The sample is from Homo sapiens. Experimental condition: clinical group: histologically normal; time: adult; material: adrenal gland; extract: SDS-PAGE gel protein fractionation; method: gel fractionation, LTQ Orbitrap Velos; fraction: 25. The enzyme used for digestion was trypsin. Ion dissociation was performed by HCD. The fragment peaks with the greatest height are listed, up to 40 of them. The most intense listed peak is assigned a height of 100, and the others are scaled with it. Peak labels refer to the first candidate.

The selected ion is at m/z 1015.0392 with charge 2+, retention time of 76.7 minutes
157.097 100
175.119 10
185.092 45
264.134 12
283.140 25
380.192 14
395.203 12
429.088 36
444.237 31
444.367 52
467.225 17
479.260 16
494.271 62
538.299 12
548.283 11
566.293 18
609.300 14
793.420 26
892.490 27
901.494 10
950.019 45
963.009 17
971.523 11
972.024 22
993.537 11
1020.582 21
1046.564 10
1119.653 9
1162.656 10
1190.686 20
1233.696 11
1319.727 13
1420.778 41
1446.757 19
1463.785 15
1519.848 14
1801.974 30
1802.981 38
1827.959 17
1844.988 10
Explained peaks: {"y4": 494.271, "y18^2": 950.019, "b14": 1420.778, "y17 M+1": 1802.981, "y17": 1801.974, "y8": 892.490, "y7": 793.420, "internal PGQ": 283.140, "y9": 1020.582, "y11": 1190.686, "internal PPGQV": 479.260, "internal PPGQ": 380.192, "y14": 1519.848, "b6": 609.300, "y12": 1319.727, "y3": 395.203, "y1": 175.119, "y17^2": 901.494, "y10": 1119.653}
Possible sequences:
1. [+43.0058]-SPPGQVTEAVKVAIDVGYR | 99%
PTMs: carbamylation on the N-terminus
Elemental formula: C89H145N25O29
Calculated monoisotopic mass: 2028.0640 Da
Mass error: -0.1 ppm
Bonds covered: 14 of 18
Protein's organism: Homo sapiens